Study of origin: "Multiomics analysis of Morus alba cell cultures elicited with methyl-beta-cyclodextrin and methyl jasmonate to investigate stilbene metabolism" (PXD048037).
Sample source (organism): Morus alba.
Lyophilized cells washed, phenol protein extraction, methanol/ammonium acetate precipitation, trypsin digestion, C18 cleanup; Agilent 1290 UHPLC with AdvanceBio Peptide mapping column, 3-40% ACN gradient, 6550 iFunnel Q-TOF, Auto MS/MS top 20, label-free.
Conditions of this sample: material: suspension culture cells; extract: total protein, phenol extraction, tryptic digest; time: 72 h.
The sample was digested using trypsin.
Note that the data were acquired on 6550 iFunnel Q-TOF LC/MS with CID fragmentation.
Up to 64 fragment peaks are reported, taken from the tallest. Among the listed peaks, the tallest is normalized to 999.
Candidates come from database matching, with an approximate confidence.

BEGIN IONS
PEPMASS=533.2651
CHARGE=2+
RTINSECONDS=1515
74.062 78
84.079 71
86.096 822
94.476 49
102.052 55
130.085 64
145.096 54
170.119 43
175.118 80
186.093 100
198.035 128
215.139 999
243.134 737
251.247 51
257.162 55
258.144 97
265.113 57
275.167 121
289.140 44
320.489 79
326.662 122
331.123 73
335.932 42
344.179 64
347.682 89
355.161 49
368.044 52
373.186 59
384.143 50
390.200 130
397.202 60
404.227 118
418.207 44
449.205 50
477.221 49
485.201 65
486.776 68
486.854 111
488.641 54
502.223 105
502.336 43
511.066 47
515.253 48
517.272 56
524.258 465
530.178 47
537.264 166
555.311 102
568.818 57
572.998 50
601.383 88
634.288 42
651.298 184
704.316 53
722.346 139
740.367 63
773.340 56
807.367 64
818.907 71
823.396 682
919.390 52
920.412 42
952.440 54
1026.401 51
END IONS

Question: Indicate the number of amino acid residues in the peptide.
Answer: It has 9 residues.

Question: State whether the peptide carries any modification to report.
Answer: No reportable modification.

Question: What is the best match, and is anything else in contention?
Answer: {"LETANFDQK": "99%"}

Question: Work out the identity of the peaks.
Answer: a2 at 215.139, L/I immonium at 86.096, b2 at 243.134, y7 at 823.396, precursor-H2O++ at 524.258, y5 at 651.298, y4 at 537.264, y6 at 722.346, y3 at 390.200, y2 at 275.167, y2-NH3 at 258.144, y1-NH3 at 130.085, b3 at 344.179, b4-H2O at 397.202, b7-H2O at 773.340, y2-H2O at 257.162, y8 at 952.440, y5-NH3 at 634.288